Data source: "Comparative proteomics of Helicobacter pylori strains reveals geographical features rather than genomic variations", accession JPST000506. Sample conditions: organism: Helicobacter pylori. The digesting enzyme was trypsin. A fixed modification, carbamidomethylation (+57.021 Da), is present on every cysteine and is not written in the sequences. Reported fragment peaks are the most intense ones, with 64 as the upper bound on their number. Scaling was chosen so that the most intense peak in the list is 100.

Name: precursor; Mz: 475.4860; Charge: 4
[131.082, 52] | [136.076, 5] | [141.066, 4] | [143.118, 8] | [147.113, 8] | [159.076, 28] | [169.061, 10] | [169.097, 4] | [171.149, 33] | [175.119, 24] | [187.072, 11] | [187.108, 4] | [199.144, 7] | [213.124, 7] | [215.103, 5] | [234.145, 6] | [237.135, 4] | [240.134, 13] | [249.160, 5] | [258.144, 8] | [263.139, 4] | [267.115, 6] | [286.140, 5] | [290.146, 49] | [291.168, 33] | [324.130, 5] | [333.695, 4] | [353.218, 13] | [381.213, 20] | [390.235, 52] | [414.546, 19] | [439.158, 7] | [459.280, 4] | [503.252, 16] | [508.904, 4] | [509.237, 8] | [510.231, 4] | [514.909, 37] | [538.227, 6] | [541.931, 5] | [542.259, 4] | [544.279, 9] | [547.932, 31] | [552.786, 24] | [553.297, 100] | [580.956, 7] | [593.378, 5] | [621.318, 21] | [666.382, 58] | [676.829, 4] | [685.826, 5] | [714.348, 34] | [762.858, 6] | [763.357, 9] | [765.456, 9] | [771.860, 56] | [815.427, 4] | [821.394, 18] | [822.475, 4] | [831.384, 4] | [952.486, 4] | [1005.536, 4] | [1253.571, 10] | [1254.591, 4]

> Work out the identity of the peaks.
175.119 is y1 +R; 290.146 is y2 +D; 503.252 is y8++; 552.786 is y9++ +V; 621.318 is y10++ +H; 414.546 is y10+++; 714.348 is y12++ +GE; 771.860 is y13++ +N(+0.98); 514.909 is y13+++; 821.394 is y14++ +V; 547.932 is y14+++; 580.956 is y15+++ +V; 159.076 is b2 +SA; 258.144 is b3 +V; 676.829 is y11-H2O++; 762.858 is y13-H2O++; 141.066 is b2-H2O; 240.134 is b3-H2O; 131.082 is a2; 169.061 is internal-GE-H2O; 171.149 is internal-VV-CO; 187.072 is internal-GE; 187.108 is internal-VN(+0.98)-CO; 199.144 is internal-VV; 215.103 is internal-VN(+0.98); 237.135 is internal-HV; 324.130 is internal-GEH; 439.158 is internal-N(+0.98)GEH; 763.357 is y13-H2O++ M+1

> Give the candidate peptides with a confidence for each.
SAVVN(+0.98)GEHVTITERDDR
Certainty: 99%